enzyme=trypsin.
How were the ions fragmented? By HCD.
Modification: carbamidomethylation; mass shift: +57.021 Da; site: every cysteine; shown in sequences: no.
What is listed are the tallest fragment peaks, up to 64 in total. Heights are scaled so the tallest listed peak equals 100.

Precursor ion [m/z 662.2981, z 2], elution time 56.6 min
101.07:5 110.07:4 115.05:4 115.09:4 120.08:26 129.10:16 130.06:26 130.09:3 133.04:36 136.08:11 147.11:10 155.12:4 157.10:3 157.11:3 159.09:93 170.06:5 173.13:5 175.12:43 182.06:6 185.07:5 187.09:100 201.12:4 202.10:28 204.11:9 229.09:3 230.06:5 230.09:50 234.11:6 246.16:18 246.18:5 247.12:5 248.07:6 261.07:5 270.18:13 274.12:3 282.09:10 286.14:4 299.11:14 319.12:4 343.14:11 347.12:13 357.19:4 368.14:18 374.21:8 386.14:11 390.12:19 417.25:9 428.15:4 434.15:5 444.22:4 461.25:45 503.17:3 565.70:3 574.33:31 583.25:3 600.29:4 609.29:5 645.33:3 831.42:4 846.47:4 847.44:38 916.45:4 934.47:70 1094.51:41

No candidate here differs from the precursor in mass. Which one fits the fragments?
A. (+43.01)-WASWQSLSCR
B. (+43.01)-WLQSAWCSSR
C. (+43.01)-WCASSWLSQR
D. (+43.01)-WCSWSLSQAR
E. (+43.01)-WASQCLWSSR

Option D.

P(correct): 0.99
Annotated peaks: y1 at 175.12, y2 at 246.16, y3 at 374.21, y4 at 461.25, y5 at 574.33, y7 at 847.44, y8 at 934.47, y9 at 1094.51, b1 at 230.09, b2 at 390.12, y1-H2O at 157.11, y3-NH3 at 357.19, y4-NH3 at 444.22, y8-H2O at 916.45, a1 at 202.10, internal SL-CO at 173.13, internal SL at 201.12, internal CS-H2O at 230.06, internal CS at 248.07, internal SW at 274.12, internal CSW at 434.15, immonium Q at 101.07, immonium C(cam) at 133.04, immonium W at 159.09